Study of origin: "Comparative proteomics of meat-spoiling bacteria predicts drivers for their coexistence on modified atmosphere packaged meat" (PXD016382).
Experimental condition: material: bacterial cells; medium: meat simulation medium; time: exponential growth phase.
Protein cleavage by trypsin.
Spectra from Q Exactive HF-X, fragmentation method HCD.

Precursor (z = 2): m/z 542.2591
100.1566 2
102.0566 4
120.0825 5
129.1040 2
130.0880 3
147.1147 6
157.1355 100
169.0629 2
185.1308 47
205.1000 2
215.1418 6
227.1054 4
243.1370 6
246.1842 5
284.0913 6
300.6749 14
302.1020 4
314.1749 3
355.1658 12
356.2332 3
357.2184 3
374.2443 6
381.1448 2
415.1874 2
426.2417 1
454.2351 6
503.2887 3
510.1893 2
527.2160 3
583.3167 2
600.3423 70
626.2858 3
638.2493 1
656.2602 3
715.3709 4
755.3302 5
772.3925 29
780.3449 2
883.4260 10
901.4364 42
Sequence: FGVGSDTADSK
Confidence: high
Molecular formula: C45H70N12O19
Calculated monoisotopic mass: 1082.4880 Da
Mass error: +14.4 ppm
Species: Leuconostoc gelidum
Precursor neutral mass: 1082.504 Da
Stretches of unproven order: F1-G2, G4-S10
Assignments:
y1	147.1147
immonium F	120.0825
y1-NH3	130.0880
y8	780.3449
b2	205.1000